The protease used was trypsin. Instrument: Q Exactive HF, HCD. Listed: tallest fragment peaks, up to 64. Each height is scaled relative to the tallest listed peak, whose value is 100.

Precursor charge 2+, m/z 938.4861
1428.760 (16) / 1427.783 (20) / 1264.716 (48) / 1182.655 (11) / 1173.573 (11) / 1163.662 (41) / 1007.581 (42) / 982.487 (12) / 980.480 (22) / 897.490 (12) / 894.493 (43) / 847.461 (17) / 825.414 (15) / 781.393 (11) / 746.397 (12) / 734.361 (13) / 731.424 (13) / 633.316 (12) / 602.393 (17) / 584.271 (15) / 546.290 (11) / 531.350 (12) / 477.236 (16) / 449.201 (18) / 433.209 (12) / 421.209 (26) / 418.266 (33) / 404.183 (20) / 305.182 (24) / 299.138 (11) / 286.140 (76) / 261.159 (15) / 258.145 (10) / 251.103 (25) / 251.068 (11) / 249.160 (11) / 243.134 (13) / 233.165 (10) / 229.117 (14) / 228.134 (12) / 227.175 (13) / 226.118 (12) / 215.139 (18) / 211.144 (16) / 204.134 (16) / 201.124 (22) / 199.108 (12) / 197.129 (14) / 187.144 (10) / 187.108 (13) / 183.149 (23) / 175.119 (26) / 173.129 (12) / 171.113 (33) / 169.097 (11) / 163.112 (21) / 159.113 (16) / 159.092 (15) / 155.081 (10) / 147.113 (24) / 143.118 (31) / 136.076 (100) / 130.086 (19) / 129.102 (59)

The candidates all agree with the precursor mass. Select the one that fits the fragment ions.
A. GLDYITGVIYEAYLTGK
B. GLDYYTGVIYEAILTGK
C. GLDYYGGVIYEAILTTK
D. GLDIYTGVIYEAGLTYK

GLDYYTGVIYEAILTGK, candidate B.

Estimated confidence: confident
Identified fragments:
129.102: y1-H2O
130.086: y1-NH3
136.076: imm. Y
143.118: a2
147.113: y1
171.113: b2
187.108: y2-NH3
187.144: internal-LT-CO
197.129: internal-LT-H2O
201.124: internal-LD-CO
204.134: y2
215.139: internal-LT
227.175: internal-IL
229.117: internal-LD
258.145: a3
286.140: b3
305.182: y3
418.266: y4
421.209: a4
449.201: b4
477.236: internal-IYEA
531.350: y5
602.393: y6
731.424: y7
894.493: y8
982.487: b9
1007.581: y9
1163.662: y11
1264.716: y12
1427.783: y13